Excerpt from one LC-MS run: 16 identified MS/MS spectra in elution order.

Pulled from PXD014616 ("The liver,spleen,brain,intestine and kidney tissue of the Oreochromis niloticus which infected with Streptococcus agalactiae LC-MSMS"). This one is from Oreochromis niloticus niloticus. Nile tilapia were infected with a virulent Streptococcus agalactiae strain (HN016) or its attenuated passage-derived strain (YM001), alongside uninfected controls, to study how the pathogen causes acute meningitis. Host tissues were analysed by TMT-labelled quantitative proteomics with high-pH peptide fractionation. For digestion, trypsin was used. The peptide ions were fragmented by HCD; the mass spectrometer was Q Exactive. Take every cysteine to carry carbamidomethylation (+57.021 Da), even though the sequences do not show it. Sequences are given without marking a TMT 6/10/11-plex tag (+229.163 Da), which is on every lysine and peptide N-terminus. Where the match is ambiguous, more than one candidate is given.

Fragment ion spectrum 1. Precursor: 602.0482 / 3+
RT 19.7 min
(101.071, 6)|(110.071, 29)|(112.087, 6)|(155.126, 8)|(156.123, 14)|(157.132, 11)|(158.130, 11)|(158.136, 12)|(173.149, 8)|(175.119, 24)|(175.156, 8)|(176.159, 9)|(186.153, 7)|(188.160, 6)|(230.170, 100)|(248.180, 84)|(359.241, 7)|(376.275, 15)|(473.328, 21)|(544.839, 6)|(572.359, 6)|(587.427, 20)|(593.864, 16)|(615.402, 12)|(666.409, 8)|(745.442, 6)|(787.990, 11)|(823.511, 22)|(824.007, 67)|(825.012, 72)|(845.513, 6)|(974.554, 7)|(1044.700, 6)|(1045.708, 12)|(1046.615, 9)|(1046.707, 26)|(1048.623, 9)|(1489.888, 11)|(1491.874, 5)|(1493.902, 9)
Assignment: KEEEKPK
Confidence in the match: 90%
Competing matches: none in contention
Error: -2.7 ppm
Explained intensity: 25%
Measured neutral mass: 1803.123 Da
Identified fragments: 230.17 whole tag | 376.28 y1 | 473.33 y2 | 544.84 y5^2 | 587.43 b1 | 666.41 b5^2 | 845.51 b3 | 974.55 b4

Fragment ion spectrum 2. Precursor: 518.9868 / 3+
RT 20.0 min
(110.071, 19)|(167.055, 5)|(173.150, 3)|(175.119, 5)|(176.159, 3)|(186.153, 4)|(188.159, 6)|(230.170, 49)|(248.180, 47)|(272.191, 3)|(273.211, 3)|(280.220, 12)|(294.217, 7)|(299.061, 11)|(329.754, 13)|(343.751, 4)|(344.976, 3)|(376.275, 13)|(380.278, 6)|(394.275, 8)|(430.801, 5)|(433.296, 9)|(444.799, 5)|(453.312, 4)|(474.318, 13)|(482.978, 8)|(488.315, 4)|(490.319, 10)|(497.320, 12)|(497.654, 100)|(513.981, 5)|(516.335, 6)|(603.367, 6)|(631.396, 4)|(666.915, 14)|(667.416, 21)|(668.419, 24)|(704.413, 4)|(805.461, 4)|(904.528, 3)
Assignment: KVTTSM(ox)GK
Confidence in the match: 90%
Competing matches: none in contention
Error: -2.2 ppm
Explained intensity: 46%
Measured neutral mass: 1553.939 Da
Identified fragments: 230.17 whole tag | 294.22 b1^2 | 343.75 b2^2 | 376.28 y1 | 394.28 b3^2 | 433.30 y2 | 444.80 b4^2 | 488.32 b5^2 | 497.65 prec-CH4SO^3 | 516.34 y3-CH4SO | 603.37 y4-CH4SO | 704.41 y5-CH4SO | 805.46 y6-CH4SO | 904.53 y7-CH4SO

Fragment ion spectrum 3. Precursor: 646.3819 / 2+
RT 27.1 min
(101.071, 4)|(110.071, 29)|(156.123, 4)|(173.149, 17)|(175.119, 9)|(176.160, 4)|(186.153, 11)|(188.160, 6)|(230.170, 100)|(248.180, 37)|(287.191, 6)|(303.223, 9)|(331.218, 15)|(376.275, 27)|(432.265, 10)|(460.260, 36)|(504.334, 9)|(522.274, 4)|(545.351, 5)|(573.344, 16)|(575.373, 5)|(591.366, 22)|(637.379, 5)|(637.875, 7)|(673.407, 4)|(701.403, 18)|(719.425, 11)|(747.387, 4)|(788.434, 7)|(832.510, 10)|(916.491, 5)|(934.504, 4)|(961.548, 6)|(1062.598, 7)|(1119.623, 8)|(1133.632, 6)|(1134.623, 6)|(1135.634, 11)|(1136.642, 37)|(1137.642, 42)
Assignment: TELQSQK
Confidence in the match: 99%
Competing matches: none in contention
Error: -4.4 ppm
Explained intensity: 56%
Measured neutral mass: 1290.749 Da
Identified fragments: 101.07 imm Q | 230.17 whole tag | 303.22 a1 | 331.22 b1 | 376.28 y1 | 432.27 a2 | 460.26 b2 | 504.33 y2 | 545.35 a3 | 573.34 b3 | 591.37 y3 | 637.38 prec-H2O^2 | 637.88 prec-NH3^2 | 673.41 a4 | 701.40 b4 | 719.43 y4 | 788.43 b5 | 832.51 y5 | 916.49 b6 | 961.55 y6

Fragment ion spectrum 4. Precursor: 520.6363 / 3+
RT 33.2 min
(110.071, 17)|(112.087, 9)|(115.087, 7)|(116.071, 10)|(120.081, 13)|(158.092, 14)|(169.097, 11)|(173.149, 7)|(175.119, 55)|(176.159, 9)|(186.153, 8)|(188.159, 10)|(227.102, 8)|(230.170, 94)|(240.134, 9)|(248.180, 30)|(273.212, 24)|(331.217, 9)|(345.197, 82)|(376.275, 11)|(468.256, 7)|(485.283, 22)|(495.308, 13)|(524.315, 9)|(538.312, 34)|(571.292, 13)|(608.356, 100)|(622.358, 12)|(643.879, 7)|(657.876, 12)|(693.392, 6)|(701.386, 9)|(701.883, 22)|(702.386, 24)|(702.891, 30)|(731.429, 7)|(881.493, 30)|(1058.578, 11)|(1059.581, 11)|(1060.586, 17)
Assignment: DPEFKPAAAR
Confidence in the match: 99%
Competing matches: none in contention
Error: -0.2 ppm
Explained intensity: 63%
Measured neutral mass: 1558.887 Da
Identified fragments: 112.09 imm R-NH3 | 120.08 imm F | 158.09 y1-NH3 | 169.10 internal-PA | 175.12 y1 | 227.10 internal-PE | 230.17 whole tag | 240.13 internal-PAA | 345.20 b1 | 468.26 y5-NH3 | 485.28 y5 | 495.31 y7^2 | 538.31 b5^2 | 571.29 b3 | 608.36 y9^2 | 622.36 b7^2 | 657.88 b8^2 | 693.39 b9^2 | 731.43 internal-PEFK

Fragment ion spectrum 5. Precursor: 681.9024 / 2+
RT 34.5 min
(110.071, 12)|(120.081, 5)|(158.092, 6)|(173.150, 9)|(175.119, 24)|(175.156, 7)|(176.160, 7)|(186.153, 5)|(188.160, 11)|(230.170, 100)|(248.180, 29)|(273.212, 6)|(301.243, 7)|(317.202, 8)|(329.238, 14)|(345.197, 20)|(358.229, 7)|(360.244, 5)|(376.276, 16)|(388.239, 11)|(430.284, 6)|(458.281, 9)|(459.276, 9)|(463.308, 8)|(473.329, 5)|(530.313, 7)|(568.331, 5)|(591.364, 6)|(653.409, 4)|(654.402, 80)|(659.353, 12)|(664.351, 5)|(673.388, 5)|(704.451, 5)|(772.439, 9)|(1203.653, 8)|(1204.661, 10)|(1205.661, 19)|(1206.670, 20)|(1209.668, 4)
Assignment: SAAAELQSK
Confidence in the match: 99%
Competing matches: none in contention
Error: -1.3 ppm
Explained intensity: 37%
Measured neutral mass: 1361.790 Da
Identified fragments: 230.17 whole tag | 317.20 b1 | 360.24 a2 | 376.28 y1 | 388.24 b2 | 459.28 b3 | 463.31 y2 | 530.31 b4 | 591.36 y3 | 659.35 b5 | 673.39 prec-NH3^2 | 704.45 y4 | 772.44 b6

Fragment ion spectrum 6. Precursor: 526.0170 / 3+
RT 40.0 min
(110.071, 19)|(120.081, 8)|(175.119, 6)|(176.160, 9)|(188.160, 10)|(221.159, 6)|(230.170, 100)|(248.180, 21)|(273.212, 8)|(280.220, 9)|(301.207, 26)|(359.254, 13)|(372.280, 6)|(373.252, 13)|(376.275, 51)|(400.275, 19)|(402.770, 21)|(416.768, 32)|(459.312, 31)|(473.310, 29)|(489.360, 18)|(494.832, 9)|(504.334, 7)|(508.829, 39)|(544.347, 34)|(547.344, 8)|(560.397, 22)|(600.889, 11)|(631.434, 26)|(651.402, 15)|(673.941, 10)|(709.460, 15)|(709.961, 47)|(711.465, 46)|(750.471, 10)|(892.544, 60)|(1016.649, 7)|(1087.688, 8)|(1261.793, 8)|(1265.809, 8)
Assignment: KSVATAAIK
Confidence in the match: 99%
Competing matches: none in contention
Error: -2.3 ppm
Explained intensity: 41%
Measured neutral mass: 1575.029 Da
Identified fragments: 230.17 whole tag | 376.28 y1 | 473.31 b5^2 | 489.36 y2 | 508.83 b6^2 | 544.35 b7^2 | 560.40 y3 | 600.89 b8^2 | 631.43 y4 | 1016.65 b6 | 1087.69 b7

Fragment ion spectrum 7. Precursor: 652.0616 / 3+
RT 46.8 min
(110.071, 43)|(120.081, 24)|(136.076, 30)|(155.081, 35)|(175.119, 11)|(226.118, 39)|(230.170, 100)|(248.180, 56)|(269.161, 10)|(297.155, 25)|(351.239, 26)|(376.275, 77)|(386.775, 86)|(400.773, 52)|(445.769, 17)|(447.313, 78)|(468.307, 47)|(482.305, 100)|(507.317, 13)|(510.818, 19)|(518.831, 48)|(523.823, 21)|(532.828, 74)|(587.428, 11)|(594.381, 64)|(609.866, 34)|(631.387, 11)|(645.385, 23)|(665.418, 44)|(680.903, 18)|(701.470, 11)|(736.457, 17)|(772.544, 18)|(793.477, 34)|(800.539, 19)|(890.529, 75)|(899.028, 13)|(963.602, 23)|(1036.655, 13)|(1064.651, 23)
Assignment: KGGVYTPGAAFAK
Confidence in the match: 99%
Competing matches: none in contention
Error: -1.4 ppm
Explained intensity: 76%
Measured neutral mass: 1953.163 Da
Identified fragments: 120.08 imm F | 136.08 imm Y | 155.08 internal-PG | 226.12 internal-PGA | 230.17 whole tag | 297.16 internal-PGAA | 351.24 b3^2 | 376.28 y1 | 400.77 b4^2 | 445.77 y7^2 | 447.31 y2 | 482.31 b5^2 | 523.82 b6-H2O^2 | 532.83 b6^2 | 587.43 b1 | 594.38 y3 | 609.87 b8^2 | 645.39 b9^2 | 665.42 y4 | 680.90 b10^2 | 701.47 b3 | 736.46 y5 | 772.54 a4 | 793.48 y6 | 800.54 b4 | 890.53 y7 | 963.60 b5 | 1036.66 a6 | 1064.65 b6

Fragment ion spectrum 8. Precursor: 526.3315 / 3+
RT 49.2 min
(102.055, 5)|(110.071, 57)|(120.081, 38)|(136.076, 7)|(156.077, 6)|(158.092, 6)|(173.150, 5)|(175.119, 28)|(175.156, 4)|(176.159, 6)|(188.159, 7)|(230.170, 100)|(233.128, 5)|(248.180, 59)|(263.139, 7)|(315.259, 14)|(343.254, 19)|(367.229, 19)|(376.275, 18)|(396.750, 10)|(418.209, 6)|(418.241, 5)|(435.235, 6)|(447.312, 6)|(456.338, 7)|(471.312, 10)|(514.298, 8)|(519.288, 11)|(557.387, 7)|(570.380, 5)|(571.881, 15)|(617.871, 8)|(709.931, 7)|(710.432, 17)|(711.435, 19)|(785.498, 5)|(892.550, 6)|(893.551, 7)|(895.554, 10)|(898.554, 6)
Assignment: ILTVEKPYR
Confidence in the match: 99%
Competing matches: none in contention
Error: -1.7 ppm
Explained intensity: 41%
Measured neutral mass: 1575.973 Da
Identified fragments: 102.06 imm E | 136.08 imm Y | 158.09 y1-NH3 | 175.12 y1 | 230.17 whole tag | 315.26 a1 | 343.25 b1 | 396.75 y4^2 | 418.21 y3-NH3 | 435.24 y3 | 456.34 b2 | 557.39 b3 | 571.88 b6^2 | 617.87 y8^2 | 785.50 b5

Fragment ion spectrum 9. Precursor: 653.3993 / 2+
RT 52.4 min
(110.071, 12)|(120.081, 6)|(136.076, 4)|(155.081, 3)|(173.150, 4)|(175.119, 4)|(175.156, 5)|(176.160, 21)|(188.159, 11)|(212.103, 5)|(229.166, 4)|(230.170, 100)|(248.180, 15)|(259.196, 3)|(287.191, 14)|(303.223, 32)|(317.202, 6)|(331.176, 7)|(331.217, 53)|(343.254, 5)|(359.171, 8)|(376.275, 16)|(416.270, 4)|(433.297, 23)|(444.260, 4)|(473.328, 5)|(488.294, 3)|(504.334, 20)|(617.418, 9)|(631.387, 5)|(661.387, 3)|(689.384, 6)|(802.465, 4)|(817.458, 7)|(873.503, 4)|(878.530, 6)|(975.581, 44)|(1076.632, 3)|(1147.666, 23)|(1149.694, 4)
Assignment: TPGGFLAGK
Confidence in the match: 99%
Competing matches: none in contention
Error: -1.4 ppm
Explained intensity: 68%
Measured neutral mass: 1304.784 Da
Identified fragments: 120.08 imm F | 155.08 internal-PG | 212.10 internal-PGG | 230.17 whole tag | 303.22 a1 | 331.22 b1 | 359.17 internal-PGGF | 376.28 y1 | 416.27 y2-NH3 | 433.30 y2 | 488.29 y8^2 | 504.33 y3 | 617.42 y4 | 661.39 a5 | 689.38 b5 | 802.47 b6 | 873.50 b7 | 878.53 y7 | 975.58 y8

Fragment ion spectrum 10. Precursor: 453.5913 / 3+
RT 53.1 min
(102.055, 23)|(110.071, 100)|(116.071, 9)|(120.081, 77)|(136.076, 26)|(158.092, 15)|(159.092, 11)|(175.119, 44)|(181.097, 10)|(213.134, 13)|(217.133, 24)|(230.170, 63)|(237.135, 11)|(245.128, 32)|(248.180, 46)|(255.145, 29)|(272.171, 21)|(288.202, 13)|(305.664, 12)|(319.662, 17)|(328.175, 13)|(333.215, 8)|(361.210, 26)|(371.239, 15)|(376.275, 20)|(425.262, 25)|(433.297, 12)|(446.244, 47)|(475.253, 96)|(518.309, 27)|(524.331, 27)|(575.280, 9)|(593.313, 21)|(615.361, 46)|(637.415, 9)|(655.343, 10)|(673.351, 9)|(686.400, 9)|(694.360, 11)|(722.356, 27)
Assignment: MNPTAPFVPR
Confidence in the match: 90%
Competing matches: none in contention
Error: +10.4 ppm
Explained intensity: 52%
Measured neutral mass: 1357.752 Da
Identified fragments: 120.08 imm F | 158.09 y1-NH3 | 175.12 y1 | 217.13 internal-PF-CO | 230.17 whole tag | 245.13 internal-PF | 255.15 y2-NH3 | 272.17 y2 | 333.22 a1 | 361.21 b1 | 371.24 y3 | 475.25 b2 | 518.31 y4 | 615.36 y5 | 655.34 b4-H2O | 673.35 b4 | 686.40 y6

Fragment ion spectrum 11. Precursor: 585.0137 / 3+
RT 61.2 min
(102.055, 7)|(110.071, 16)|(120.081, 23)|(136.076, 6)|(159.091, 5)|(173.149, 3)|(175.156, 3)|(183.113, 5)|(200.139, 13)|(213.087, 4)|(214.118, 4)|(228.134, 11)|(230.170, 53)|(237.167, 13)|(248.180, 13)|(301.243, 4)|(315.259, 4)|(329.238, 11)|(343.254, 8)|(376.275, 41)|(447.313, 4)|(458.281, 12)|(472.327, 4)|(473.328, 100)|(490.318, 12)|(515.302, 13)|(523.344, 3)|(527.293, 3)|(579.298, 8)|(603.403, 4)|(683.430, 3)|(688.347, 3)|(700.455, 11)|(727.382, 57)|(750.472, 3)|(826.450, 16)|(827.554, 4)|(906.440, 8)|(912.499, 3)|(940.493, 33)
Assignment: VEGPDVNINLPK
Confidence in the match: 99%
Competing matches: none in contention
Error: +0.3 ppm
Explained intensity: 74%
Measured neutral mass: 1752.019 Da
Identified fragments: 102.06 imm E | 200.14 internal-NI-CO | 213.09 internal-PD | 214.12 internal-VN | 228.13 internal-NI | 230.17 whole tag | 237.17 y2^2 | 301.24 a1 | 329.24 b1 | 376.28 y1 | 458.28 b2 | 473.33 y2 | 515.30 b3 | 683.43 y4-NH3 | 700.46 y4 | 727.38 b5 | 826.45 b6 | 912.50 a7 | 940.49 b7

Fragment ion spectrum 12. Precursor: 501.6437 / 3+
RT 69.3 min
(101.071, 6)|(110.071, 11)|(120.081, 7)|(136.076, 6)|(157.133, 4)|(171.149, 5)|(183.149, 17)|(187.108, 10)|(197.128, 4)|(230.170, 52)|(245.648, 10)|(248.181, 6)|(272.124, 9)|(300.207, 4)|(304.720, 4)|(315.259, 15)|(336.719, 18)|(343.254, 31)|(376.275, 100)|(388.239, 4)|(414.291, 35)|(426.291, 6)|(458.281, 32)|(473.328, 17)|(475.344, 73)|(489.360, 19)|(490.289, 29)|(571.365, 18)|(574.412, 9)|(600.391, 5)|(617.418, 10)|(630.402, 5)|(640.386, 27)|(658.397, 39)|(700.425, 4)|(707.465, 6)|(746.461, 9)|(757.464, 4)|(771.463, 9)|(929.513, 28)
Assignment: IDLSVGDVVK
Confidence in the match: 99%
Competing matches: none in contention
Error: -1.9 ppm
Explained intensity: 65%
Measured neutral mass: 1501.909 Da
Identified fragments: 187.11 internal-SV | 230.17 whole tag | 272.12 internal-VGD | 315.26 a1 | 343.25 b1 | 376.28 y1 | 458.28 b2 | 475.34 y2 | 571.37 b3 | 574.41 y3 | 630.40 a4 | 640.39 b4-H2O | 658.40 b4 | 746.46 y5 | 757.46 b5 | 929.51 b7

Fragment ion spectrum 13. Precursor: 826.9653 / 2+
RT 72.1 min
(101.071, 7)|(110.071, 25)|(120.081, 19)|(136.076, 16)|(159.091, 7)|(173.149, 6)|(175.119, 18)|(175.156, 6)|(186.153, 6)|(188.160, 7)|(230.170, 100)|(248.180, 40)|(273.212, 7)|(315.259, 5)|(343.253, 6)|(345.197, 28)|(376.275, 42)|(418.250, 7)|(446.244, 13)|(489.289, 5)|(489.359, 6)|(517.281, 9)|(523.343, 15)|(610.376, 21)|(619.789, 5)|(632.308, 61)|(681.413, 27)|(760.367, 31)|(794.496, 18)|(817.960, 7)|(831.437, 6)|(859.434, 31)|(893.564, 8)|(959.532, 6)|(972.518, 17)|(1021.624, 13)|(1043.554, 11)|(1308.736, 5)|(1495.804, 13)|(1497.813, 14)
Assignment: DTADQVIASFK
Confidence in the match: 99%
Competing matches: none in contention
Error: -1.6 ppm
Explained intensity: 72%
Measured neutral mass: 1651.916 Da
Identified fragments: 101.07 imm Q | 120.08 imm F | 230.17 whole tag | 345.20 b1 | 376.28 y1 | 418.25 a2 | 446.24 b2 | 489.29 a3 | 517.28 b3 | 523.34 y2 | 610.38 y3 | 632.31 b4 | 681.41 y4 | 760.37 b5 | 794.50 y5 | 817.96 prec-H2O^2 | 831.44 a6 | 859.43 b6 | 893.56 y6 | 972.52 b7 | 1021.62 y7 | 1043.55 b8 | 1308.74 y10

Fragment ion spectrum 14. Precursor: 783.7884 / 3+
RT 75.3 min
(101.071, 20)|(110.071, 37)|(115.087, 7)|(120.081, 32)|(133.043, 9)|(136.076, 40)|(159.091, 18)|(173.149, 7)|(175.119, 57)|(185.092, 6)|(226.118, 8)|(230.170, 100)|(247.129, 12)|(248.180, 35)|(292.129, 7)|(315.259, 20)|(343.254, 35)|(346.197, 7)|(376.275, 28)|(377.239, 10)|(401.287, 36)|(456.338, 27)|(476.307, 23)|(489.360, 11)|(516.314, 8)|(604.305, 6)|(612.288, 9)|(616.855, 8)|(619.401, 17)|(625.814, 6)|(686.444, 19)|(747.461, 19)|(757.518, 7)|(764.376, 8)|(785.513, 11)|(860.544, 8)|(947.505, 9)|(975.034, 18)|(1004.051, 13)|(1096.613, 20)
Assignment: ILYQLQETEKEDIIR
Confidence in the match: 99%
Competing matches: none in contention
Error: +3.3 ppm
Explained intensity: 57%
Measured neutral mass: 2348.343 Da
Identified fragments: 101.07 imm Q | 136.08 imm Y | 175.12 y1 | 230.17 whole tag | 292.13 internal-YQ | 315.26 a1 | 343.25 b1 | 401.29 y3 | 456.34 b2 | 516.31 y4 | 616.86 y8^2 | 619.40 b3 | 747.46 b4 | 860.54 b5 | 947.51 y13^2 | 975.03 b12^2 | 1004.05 y14^2

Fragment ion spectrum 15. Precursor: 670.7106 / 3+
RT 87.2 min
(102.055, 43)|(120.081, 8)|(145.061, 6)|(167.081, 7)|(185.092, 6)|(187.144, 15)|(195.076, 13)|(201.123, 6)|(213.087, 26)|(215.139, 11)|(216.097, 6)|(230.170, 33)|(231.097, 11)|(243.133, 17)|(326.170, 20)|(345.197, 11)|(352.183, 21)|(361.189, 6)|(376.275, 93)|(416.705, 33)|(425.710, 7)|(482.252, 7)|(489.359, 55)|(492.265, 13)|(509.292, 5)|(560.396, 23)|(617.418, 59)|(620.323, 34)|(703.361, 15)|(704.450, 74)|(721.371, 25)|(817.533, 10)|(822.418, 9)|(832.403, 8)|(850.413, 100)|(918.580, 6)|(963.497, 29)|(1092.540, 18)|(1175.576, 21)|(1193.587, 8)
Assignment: DFQTELETLSGAIK
Confidence in the match: 99%
Competing matches: none in contention
Error: +0.6 ppm
Explained intensity: 86%
Measured neutral mass: 2009.110 Da
Identified fragments: 102.06 imm E | 120.08 imm F | 145.06 internal-SG | 187.14 internal-TL-CO | 201.12 internal-LS | 213.09 internal-TE-H2O | 215.14 internal-TL | 216.10 internal-SGA | 230.17 whole tag | 231.10 internal-TE | 243.13 internal-EL | 345.20 b1 | 376.28 y1 | 489.36 y2 | 492.27 b2 | 560.40 y3 | 617.42 y4 | 620.32 b3 | 703.36 b4-H2O | 704.45 y5 | 721.37 b4 | 817.53 y6 | 822.42 a5 | 832.40 b5-H2O | 850.41 b5 | 918.58 y7 | 963.50 b6 | 1092.54 b7 | 1175.58 b8-H2O | 1193.59 b8

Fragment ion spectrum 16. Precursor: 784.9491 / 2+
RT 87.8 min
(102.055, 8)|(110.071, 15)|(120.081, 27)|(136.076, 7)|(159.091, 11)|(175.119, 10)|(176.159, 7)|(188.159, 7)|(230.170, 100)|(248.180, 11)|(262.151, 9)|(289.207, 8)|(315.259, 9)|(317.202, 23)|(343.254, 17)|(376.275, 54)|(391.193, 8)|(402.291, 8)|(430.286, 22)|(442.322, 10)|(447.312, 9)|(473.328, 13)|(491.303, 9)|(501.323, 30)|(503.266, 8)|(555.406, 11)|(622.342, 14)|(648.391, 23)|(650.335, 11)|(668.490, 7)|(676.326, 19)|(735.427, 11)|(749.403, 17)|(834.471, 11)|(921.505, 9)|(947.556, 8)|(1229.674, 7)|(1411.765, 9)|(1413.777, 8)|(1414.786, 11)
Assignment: SLAFWLMDK
Confidence in the match: 99%
Competing matches: none in contention
Error: -0.1 ppm
Explained intensity: 62%
Measured neutral mass: 1567.884 Da
Identified fragments: 120.08 imm F | 159.09 imm W | 230.17 whole tag | 289.21 a1 | 317.20 b1 | 376.28 y1 | 402.29 a2 | 430.29 b2 | 473.33 a3 | 491.30 y2 | 501.32 b3 | 622.34 y3 | 648.39 b4 | 735.43 y4 | 834.47 b5 | 921.51 y5 | 947.56 b6